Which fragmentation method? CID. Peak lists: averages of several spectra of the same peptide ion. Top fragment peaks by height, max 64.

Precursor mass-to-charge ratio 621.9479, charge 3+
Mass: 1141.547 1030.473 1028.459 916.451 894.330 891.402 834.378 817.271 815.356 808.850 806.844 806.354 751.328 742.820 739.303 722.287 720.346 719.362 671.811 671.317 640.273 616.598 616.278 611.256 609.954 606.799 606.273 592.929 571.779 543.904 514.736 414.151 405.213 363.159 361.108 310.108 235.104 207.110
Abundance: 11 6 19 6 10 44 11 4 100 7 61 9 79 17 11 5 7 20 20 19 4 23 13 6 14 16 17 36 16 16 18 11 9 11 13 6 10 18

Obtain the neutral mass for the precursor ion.
The calculation (m/z − 1.00728) × 3 returns 1862.822 Da.

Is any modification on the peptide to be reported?
Yes, it carries carbamidomethylation on C4.

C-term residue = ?
The residue is arginine (R).

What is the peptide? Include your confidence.
SFQC(+57.02)EALHGDISQSER (0.99)

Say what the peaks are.
a2 (207.11), b2 (235.10), internal-HGD (310.11), internal-C(+57.02)EA (361.11), b3 (363.16), y9^2+ (514.74), y14^3+ (543.90), y15^3+ (592.93), y5 (606.27), y11^2+ (606.80), y12^2+ (671.32), y12^2+ 13C (671.81), y6 (719.36), y13-NH3^2+ (742.82), y13^2+ (751.33), y14-H2O^2+ (806.35), y14-NH3^2+ (806.84), y14^2+ (815.36), y7 (834.38), y8 (891.40), y9 (1028.46), y10 (1141.55)